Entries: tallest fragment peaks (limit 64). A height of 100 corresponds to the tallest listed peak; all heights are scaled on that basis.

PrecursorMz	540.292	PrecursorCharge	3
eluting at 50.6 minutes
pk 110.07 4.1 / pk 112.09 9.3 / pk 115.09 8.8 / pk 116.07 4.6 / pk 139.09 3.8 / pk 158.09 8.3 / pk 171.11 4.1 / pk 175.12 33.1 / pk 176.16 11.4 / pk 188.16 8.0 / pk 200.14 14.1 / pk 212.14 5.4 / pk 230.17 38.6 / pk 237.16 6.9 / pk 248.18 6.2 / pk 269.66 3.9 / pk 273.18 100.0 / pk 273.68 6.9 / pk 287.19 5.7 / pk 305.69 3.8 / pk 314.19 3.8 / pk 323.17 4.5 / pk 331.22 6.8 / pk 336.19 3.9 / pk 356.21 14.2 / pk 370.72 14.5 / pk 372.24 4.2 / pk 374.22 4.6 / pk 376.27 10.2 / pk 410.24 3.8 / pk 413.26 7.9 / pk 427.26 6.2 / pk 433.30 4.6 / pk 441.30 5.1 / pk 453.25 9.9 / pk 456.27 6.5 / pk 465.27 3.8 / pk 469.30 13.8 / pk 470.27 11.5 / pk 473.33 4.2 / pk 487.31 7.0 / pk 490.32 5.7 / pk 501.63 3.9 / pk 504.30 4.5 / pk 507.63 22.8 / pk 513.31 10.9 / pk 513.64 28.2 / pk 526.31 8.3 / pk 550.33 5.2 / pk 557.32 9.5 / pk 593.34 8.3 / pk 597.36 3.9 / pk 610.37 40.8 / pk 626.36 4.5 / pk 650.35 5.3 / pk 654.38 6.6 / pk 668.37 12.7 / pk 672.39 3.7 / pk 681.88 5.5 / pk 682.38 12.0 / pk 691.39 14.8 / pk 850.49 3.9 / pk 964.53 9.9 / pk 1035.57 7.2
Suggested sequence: [TMT6plex]-GS[Phospho]LAGGTRPPQLR
Confidence in the match: near certain
Protein: G-protein coupled receptor 39 (GPR39, O43194); Precursor neutral mass: 1617.854 Da
Assignments:
112.09,R-NH3 immonium
158.09,y1-NH3
175.12,y1
230.17,intact tag
287.19,b1
305.69,y5^2
323.17,int(PPQ)
356.21,b2-H3PO4
456.27,b8-H3PO4^2
469.30,b3-H3PO4
507.63,parent-H3PO4^3
513.31,y4
593.34,y5-NH3
597.36,b5-H3PO4
610.37,y5
654.38,b6-H3PO4
850.49,y7-NH3
964.53,y9-NH3
1035.57,y10-NH3

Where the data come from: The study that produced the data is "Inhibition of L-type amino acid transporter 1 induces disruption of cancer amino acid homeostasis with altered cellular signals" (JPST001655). Derived from Homo sapiens. Sample conditions: material: biliary tract cancer cells; strain: KKU-100; time: 30 min; extract: Fe(III)-IMAC phosphopeptide enrichment. The digest was prepared with trypsin. The mass spectrometer used for acquisition was Q Exactive.